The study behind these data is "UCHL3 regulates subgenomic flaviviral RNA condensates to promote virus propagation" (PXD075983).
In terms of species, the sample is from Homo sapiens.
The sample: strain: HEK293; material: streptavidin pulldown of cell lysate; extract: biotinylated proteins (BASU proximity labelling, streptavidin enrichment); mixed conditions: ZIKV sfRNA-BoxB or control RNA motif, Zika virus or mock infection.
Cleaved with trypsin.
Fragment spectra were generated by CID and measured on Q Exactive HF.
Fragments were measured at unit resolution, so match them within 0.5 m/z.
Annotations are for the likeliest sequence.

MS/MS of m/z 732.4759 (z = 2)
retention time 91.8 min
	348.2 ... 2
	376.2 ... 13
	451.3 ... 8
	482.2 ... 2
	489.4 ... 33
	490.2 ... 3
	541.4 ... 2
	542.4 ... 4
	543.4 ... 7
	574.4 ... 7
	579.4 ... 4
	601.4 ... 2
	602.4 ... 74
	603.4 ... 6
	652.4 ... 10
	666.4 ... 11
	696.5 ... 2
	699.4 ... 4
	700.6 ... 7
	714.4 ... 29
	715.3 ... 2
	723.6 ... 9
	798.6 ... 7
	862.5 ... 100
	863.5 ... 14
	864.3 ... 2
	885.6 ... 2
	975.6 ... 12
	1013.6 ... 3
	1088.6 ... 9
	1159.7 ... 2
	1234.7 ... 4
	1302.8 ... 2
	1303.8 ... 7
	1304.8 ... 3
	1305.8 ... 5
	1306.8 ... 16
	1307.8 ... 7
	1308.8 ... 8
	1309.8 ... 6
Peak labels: 451.3 is y1 +K(tmtpro), 579.4 is y2 +Q, 666.4 is y3 +S, 862.5 is y5 +PV, 975.6 is y6 +I, 1088.6 is y7 +L, 376.2 is b1 +(tmtpro)-A, 489.4 is b2 +L, 602.4 is b3 +I, 699.4 is b4 +P, 798.6 is b5 +V, 885.6 is b6 +S, 1013.6 is b7 +Q, 348.2 is a1, 574.4 is a3, 723.6 is parent-H2O(2+), 490.2 is b2+i, 603.4 is b3+i, 863.5 is y5+i
Putative IDs:
* (tmtpro)-ALIPVSQK(tmtpro)	0.99
PTMs: a TMTpro tag on the N-terminus and a TMTpro tag on K8
Formula: C55[13C]14H120N12[15N]4O17
Monoisotopic mass: 1462.9368 Da
Mass error: +0.3 ppm
Intensity explained: 71%
Order taken from the database: none